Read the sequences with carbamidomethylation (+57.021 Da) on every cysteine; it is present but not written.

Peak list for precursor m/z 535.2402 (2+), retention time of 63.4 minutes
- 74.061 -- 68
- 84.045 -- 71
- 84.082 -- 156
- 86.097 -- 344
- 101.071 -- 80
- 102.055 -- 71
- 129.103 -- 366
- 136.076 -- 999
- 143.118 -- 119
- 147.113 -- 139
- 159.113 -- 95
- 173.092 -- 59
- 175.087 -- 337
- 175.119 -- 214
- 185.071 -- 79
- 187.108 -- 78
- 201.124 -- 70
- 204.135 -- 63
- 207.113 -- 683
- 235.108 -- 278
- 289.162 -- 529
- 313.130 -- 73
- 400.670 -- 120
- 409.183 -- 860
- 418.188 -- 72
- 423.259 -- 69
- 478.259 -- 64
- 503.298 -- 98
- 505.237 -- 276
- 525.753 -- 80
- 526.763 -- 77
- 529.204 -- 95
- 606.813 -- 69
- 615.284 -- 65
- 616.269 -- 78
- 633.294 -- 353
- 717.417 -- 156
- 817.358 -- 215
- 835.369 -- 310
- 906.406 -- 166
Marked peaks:
- immonium T, 74.06
- immonium Q-17, 84.05
- immonium Q, 101.07
- immonium Y, 136.08
- y(1), 175.12
- a(2), 207.11
- b(2), 235.11
- y(2), 289.16
- a(3), 409.18
- y(6)^2, 418.19
- y(4), 505.24
- y(5)-18, 615.28
- y(5)-17, 616.27
- y(5), 633.29
- y(6)-18, 817.36
- y(6), 835.37
- y(7), 906.41
Peptide call: YAW[Oxidation]QTDNR
Estimated probability: 0.90
Modifications: oxidation on W3
Bond coverage: 6 of 7
Neutral mass: 1068.466 Da
Order not fixed by the main ion series: T5-D6

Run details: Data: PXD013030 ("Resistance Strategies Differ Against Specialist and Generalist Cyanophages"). The sample: organism: Synechococcus; treatment: cyanophage infection. Proteolytic enzyme: trypsin. Acquisition: HCD on Q Exactive.